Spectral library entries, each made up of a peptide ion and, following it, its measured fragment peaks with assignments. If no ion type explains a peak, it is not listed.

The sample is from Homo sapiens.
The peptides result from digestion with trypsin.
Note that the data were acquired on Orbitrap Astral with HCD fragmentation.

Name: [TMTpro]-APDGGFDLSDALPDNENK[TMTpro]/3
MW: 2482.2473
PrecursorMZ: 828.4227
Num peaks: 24
120.080 91 imm F
201.123 16 internal-LS
213.086 12 internal-PD
263.103 22 internal-FD
274.103 10 internal-SDA
305.213 19 whole tag
316.149 10 internal-DLS
376.251 100 b1
451.318 28 y1
510.768 32 y6^2
565.361 31 y2
588.331 42 b3
589.227 26 internal-PDGGFD
645.352 17 b4
694.402 13 y3
702.371 64 b5
808.445 19 y4
849.441 39 b6
923.478 16 y5
964.465 96 b7
1003.498 24 y6-17
1020.527 65 y6
1077.555 10 b8
1463.740 23 b12
ID confidence: 0.99

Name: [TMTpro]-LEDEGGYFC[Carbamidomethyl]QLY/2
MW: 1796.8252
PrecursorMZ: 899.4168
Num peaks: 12
120.080 86 imm F
136.075 100 imm Y
182.082 18 y1
289.096 25 internal-C[Carbamidomethyl]Q
305.212 22 whole tag
418.302 19 b1
662.370 36 b3
791.421 14 b4
848.429 12 b5
890.914 21 p-17^2
905.454 91 b6
1068.515 24 b7
ID confidence: 0.99

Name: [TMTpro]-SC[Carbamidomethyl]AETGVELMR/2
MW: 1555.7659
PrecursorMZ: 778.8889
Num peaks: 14
112.086 14 imm R-17
175.119 100 y1
305.214 29 whole tag
392.247 17 b1
419.243 30 y3
531.256 21 y4-17
623.311 15 b3
704.375 17 y6
752.355 27 b4
805.423 38 y7
853.411 13 b5
1110.537 17 a8
1138.539 22 b8
1382.645 29 b10
ID confidence: 0.99